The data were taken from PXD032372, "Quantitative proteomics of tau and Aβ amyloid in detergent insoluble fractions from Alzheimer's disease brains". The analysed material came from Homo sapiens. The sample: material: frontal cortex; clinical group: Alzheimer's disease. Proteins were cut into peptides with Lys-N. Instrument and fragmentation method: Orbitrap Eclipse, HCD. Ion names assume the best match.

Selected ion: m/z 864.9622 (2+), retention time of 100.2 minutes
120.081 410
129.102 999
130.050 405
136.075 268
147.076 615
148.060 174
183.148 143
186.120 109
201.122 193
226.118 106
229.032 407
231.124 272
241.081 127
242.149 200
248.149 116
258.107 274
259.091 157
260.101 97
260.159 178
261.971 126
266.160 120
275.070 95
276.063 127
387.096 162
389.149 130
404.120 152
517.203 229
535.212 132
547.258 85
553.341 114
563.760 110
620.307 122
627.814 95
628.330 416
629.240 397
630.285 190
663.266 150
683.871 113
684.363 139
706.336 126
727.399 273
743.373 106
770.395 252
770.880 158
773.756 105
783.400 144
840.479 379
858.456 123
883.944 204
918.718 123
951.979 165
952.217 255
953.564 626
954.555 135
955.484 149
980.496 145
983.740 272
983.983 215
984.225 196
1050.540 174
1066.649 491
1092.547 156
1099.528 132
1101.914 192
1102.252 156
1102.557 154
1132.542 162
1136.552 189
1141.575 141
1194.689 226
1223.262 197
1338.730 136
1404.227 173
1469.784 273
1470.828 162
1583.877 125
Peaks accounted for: 147.076: y1, 260.159: y2, 535.212: y4, 663.266: y5, 628.330: b6, 727.399: b7, 840.479: b8, 953.564: b9, 1066.649: b10, 1194.689: b11, 1469.784: b13, 130.050: y1-17, 242.149: y2-18, 517.203: y4-18, 389.149: internal-C(cam)DI, 404.120: internal-QC(cam)D
Rank 1: KSDPSIVLLLQC(cam)DIQ
Chance of being right: 99%
Molecular formula: C75H129N19O25S; Calculated mass: 1727.9128 Da; Precursor mass error: -1.7 ppm; Bonds covered: 8 of 14; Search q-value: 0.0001; Source protein: Visinin-like protein 1 (VSNL1, P62760); Position in protein: 176-190; Organism: Homo sapiens; Observed mass: 1727.910 Da; Order taken from the database: K1-I6, C12-D13